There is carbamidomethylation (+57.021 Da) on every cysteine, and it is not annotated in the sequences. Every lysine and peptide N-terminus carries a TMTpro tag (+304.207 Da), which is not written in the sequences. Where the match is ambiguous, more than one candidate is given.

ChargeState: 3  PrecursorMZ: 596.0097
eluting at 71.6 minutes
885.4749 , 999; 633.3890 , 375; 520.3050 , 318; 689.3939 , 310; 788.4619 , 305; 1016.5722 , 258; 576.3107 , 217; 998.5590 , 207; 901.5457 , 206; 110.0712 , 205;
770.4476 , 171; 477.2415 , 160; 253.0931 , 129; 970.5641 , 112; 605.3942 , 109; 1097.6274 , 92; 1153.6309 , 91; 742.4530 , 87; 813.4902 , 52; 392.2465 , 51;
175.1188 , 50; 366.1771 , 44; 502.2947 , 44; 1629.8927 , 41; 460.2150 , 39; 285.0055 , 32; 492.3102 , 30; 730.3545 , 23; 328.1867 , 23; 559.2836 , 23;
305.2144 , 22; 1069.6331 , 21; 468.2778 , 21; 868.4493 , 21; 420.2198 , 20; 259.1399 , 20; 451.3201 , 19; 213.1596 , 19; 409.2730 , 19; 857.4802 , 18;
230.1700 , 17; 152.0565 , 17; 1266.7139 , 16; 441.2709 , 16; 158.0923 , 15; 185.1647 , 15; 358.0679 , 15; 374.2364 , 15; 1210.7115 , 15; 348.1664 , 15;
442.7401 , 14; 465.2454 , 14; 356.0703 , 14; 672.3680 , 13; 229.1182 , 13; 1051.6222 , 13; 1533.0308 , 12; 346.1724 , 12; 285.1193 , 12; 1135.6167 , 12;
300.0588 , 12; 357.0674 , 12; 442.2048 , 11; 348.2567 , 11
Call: SQIHDIVLVGGSTR, probability 0.99
Mods: only the fixed ones
Molecular formula: C71[13C]7H133N21[15N]2O24
Calculated mass: 1785.0069 Da
Precursor mass error: +0.2 ppm
Intensity explained: 93%
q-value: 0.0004
Protein match: Heat shock cognate 71 kDa protein (Hspa8, P63017)
Protein positions: 329-342
Species: Mus musculus
Precursor neutral mass: 1785.007 Da
Residues whose order the peaks leave open: G11-T13
Marked peaks:
- 110.0712: immonium H
- 158.0923: y1-NH3
- 175.1188: y1
- 185.1647: int(IV-CO)
- 213.1596: int(IV)
- 229.1182: int(DI)
- 253.0931: int(HD)
- 259.1399: y2-NH3
- 305.2144: cleaved tag
- 328.1867: int(DIV)
- 346.1724: y3-NH3
- 366.1771: int(IHD)
- 392.2465: b1
- 420.2198: y4
- 441.2709: int(DIVL)
- 460.2150: y5-NH3
- 465.2454: int(HDIV)
- 477.2415: y5
- 492.3102: a2
- 502.2947: b2-H2O
- 520.3050: b2
- 559.2836: y6-NH3
- 576.3107: y6
- 605.3942: a3
- 633.3890: b3
- 672.3680: y7-NH3
- 689.3939: y7
- 742.4530: a4
- 770.4476: b4
- 788.4619: y8
- 857.4802: a5
- 868.4493: b5-NH3
- 885.4749: b5
- 901.5457: y9
- 970.5641: a6
- 998.5590: b6
- 1016.5722: y10
- 1069.6331: a7
- 1097.6274: b7
- 1135.6167: y11-H2O
- 1153.6309: y11
- 1210.7115: b8
- 1266.7139: y12

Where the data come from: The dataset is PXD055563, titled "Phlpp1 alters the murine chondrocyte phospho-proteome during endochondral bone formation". organism=Mus musculus. Sample details: material: chondrocytes; extract: phosphopeptide enriched (Fe-NTA); fraction: 07. The digesting enzyme was trypsin. Source instrument: Orbitrap Fusion Lumos.